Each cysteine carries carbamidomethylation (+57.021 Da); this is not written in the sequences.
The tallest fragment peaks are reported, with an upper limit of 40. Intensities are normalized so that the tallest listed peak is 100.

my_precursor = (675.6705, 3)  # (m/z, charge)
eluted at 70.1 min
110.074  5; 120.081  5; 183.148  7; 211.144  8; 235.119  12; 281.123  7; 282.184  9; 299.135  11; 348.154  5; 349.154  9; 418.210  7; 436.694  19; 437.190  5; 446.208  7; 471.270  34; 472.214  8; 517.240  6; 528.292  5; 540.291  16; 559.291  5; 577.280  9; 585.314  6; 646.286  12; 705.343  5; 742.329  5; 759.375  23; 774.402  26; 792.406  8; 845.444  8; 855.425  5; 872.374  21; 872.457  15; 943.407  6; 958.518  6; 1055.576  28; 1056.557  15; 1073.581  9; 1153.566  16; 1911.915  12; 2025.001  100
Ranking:
* IPSNFAEIPLAPHS[+79.9663]PAQR, very strong, 99%
Mods: phosphorylation on S14
Mass error: +0.8 ppm
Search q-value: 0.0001
Order taken from the database: S3-F5, A6-E7, P9-L10, P12-S14, P15-R18
Ion assignments: 120.08 [F immonium] | 183.15 [a_2] | 211.14 [b_2] | 235.12 [int PH] | 281.12 [int PSN-H2O] | 282.18 [int PLA] | 299.14 [int PSN] | 348.15 [int FAE] | 349.15 [int SNF] | 436.69 [y_7++] | 446.21 [int PSNF] | 471.27 [y_4] | 472.21 [y_8++] | 517.24 [int PSNFA] | 528.29 [y_10-H3PO4++] | 540.29 [y_5-H3PO4] | 559.29 [b_5] | 577.28 [y_10++] | 646.29 [int PSNFAE] | 742.33 [b_7-NH3] | 759.38 [b_7] | 774.40 [y_7-H3PO4] | 845.44 [y_8-H3PO4] | 855.43 [b_8-NH3] | 872.37 [y_7] | 872.46 [b_8] | 943.41 [y_8] | 958.52 [y_9-H3PO4] | 1055.58 [y_10-H3PO4] | 1153.57 [y_10] | 1911.92 [y_17] | 2025.00 [prec]

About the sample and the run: The sample: organism: Physcomitrella patens. The protease here was trypsin. Instrument used: TripleTOF 5600.